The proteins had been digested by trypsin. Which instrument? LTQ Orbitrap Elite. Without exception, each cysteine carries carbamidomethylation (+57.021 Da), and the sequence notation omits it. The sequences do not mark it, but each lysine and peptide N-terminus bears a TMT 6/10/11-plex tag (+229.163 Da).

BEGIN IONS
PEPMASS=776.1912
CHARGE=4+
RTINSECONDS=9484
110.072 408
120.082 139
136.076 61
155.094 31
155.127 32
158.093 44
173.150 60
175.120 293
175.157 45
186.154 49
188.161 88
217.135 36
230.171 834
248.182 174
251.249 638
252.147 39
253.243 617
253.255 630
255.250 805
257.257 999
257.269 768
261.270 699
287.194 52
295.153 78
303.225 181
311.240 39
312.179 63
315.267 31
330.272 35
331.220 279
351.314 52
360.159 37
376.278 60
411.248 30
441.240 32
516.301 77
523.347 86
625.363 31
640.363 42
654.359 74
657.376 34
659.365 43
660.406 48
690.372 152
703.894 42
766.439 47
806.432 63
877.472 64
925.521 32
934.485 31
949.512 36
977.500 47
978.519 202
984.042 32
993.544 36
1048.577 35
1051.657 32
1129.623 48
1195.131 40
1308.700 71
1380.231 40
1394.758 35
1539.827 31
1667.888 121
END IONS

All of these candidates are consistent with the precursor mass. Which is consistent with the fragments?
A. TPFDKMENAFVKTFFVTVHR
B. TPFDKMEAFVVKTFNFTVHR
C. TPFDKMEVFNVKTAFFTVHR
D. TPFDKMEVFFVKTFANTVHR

C: TPFDKMEVFNVKTAFFTVHR.

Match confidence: confident, 99%
Fragment annotation:
230.171 whole tag
110.072 imm(H)
175.120 y1
331.220 b1
978.519 y8
303.225 a1
690.372 b4
120.082 imm(F)
1667.888 b10
295.153 y2-NH3
654.359 b7²⁺
877.472 y7
806.432 y6
312.179 y2
977.500 internal PFDKME
766.439 y11-NH3²⁺
158.093 y1-NH3
659.365 y5
703.894 b8²⁺
360.159 internal PFD
411.248 y3